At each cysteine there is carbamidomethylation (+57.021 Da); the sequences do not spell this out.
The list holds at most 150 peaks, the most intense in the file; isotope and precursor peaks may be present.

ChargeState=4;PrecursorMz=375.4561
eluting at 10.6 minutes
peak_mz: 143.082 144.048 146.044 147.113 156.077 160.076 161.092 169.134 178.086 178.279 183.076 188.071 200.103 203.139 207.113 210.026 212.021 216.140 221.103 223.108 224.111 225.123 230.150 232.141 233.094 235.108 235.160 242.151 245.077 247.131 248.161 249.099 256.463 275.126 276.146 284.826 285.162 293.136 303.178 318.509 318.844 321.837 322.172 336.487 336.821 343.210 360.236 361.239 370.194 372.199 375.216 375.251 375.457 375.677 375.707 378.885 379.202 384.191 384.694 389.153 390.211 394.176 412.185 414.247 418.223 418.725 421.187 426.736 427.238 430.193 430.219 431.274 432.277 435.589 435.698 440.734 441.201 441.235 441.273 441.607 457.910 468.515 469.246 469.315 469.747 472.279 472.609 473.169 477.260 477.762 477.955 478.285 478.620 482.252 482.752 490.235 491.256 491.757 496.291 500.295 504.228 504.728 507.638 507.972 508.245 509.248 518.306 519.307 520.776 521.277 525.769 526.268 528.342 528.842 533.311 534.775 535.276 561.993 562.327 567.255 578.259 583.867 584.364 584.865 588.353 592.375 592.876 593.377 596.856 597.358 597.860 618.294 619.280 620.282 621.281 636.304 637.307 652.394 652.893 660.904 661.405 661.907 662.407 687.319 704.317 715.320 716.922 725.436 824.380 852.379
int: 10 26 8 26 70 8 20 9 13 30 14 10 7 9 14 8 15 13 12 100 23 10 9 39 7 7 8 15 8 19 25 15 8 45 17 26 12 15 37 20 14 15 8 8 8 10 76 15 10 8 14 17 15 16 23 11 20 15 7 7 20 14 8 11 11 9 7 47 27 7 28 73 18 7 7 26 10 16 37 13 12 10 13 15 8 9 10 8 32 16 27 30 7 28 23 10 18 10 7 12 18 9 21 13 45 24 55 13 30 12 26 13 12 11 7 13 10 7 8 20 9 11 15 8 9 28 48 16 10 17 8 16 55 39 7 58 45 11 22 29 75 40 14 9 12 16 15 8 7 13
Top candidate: HREMRGLTSAGRK - 0.99
PTMs: none; Elemental formula: C60H107N25O18S; Precursor error: +0.4 ppm; Intensity explained: 20%; Bond coverage: 6 of 12; Protein: Large ribosomal subunit protein eL15 (RPL15, P61313); Taxon: Homo sapiens; Order taken from the database: H1-G6, G11-R12
Labelled peaks: y1 147.113; y3 360.236; y4 431.274; y4++ 216.140; y5 518.306; b6++ 384.191; b6+++ 256.463; b7++ 440.734; b8++ 491.256; b9++ 534.775; y3-NH3 343.210; y4-NH3 414.247; y5-H2O 500.295; b8-H2O++ 482.252; b9-H2O++ 525.769; parent++++ 375.457; y3 13C 361.239; parent++++ 13C 375.707; b6++ 13C 384.694; y4 13C 432.277; b7++ 13C 441.235; b8-H2O++ 13C 482.752; b8++ 13C 491.757; y5 13C 519.307; b9-H2O++ 13C 526.268; b9++ 13C 535.276

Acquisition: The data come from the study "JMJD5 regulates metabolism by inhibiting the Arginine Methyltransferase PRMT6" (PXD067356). Species listed for the study: Homo sapiens and Mus musculus. Enzyme used for proteolysis: trypsin. Mass spectrometer: Orbitrap Fusion Lumos. Fragmentation method: HCD.